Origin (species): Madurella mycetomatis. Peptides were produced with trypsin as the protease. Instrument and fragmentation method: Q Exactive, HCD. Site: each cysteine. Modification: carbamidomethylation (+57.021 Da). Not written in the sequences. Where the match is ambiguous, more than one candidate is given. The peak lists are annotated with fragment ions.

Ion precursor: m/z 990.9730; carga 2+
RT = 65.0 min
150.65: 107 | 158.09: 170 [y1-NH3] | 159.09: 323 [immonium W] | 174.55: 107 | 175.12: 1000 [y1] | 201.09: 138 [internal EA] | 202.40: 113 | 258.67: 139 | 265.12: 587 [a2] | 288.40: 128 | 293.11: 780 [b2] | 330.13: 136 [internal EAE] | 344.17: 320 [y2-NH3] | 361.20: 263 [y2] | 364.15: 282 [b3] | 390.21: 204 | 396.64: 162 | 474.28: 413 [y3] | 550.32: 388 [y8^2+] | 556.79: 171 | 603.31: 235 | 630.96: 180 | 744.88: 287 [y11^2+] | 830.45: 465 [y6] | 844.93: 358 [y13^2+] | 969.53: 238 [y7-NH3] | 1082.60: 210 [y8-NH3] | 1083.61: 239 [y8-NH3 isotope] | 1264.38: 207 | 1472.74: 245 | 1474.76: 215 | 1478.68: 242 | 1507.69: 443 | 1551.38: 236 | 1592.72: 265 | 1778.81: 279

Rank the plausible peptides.
YEAEMEEIRNLEIWR
Match probability: 99%

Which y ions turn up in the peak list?
y1, y2, y3, y6, y8, y11 and y13.

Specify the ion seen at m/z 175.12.
The peak at m/z 175.12 belongs to y1, i.e. the last residue (R), charge 1+.

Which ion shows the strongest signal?
The peak at m/z 175.12 is y1: the last residue (R), charge 1+.

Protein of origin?
Ketol-acid reductoisomerase, mitochondrial (MMYC01_202957, A0A175WE38), residues 378 to 392.